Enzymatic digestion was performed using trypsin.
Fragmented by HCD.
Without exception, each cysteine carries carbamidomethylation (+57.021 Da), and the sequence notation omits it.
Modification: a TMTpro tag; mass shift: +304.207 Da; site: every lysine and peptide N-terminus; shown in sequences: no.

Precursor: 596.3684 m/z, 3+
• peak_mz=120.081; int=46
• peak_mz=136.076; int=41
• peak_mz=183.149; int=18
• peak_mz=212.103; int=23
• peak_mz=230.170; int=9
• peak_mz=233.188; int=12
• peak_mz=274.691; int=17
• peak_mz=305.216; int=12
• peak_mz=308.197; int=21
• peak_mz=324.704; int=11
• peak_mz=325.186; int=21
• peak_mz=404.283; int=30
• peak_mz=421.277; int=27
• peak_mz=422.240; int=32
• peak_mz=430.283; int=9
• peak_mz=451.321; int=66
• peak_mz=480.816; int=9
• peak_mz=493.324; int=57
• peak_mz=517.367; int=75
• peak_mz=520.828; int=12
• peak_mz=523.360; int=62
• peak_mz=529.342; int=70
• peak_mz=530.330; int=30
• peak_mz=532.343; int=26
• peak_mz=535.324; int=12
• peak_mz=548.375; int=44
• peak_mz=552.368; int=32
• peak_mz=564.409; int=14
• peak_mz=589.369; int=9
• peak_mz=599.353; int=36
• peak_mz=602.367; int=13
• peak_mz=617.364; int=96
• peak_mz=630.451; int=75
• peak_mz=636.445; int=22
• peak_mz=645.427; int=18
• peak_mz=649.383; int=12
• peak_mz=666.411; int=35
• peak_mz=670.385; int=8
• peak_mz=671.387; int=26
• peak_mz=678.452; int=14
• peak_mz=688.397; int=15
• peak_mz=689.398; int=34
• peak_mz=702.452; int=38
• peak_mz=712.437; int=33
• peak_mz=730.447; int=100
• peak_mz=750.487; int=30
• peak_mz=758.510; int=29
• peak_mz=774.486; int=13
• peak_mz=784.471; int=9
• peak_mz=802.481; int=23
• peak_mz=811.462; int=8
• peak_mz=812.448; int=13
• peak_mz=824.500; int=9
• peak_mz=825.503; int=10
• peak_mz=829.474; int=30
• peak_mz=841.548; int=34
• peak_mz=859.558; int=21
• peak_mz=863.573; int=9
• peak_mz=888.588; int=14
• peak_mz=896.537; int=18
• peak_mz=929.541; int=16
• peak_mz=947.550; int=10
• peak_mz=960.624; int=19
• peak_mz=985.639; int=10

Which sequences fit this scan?
1. VLLQTVYNTK [99%]

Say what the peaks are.
imm Y: 136.076
intact tag: 305.216
y3-H2O^2: 324.704
b1: 404.283
y1: 451.321
b2: 517.367
y2: 552.368
b3: 630.451
y3-NH3: 649.383
y3: 666.411
b4: 758.510
y4-H2O: 811.462
y4-NH3: 812.448
y4: 829.474
b5-H2O: 841.548
b5: 859.558